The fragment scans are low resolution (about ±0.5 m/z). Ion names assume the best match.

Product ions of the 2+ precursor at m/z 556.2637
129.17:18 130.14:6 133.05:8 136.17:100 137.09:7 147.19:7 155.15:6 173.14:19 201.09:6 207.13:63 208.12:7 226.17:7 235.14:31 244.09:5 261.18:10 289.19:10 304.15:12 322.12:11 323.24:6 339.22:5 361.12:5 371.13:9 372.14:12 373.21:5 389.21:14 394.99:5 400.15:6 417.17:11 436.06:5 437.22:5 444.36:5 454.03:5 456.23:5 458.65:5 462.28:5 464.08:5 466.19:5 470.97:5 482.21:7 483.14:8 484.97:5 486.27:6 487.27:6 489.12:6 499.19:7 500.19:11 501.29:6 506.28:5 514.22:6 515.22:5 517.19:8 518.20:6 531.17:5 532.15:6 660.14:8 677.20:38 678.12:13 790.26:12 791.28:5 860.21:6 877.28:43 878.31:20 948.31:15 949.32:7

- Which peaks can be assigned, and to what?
  y1+ +K (147.19), y2+ +N (261.18), y3+ +Q (389.21), y4+ +Q (517.19), y5+ +C[+57.0215] (677.20), y6+ +I (790.26), y7+ +S (877.28), b2+ +YA (235.14), b3+ +S (322.12), y1-H2O+ (129.17), y2-NH3+ (244.09), y3-H2O+ (371.13), y3-NH3+ (372.14), y4-NH3+ (500.19), y5-NH3+ (660.14), b3-H2O+ (304.15), b4-H2O+ (417.17), a2+ (207.13), y8+ or b8-NH3+ (948.31), y5+ iso1 (678.12), y6+ iso1 (791.28), y7+ iso1 (878.31)

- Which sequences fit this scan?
  YASIC[+57.0215]QQNK
Estimated probability: 99%
Alternative assignments: n/a

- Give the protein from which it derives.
  Fructose-bisphosphate aldolase 2 (ALDO2, P49577), residues 181 to 189.

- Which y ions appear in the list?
  y1, y2, y3, y4, y5, y6 and y7.

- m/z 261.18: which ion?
  m/z: 261.18 | Ion: y2+ | Description: the last 2 residues (NK), charge 1+

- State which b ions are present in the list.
  b2 and b3.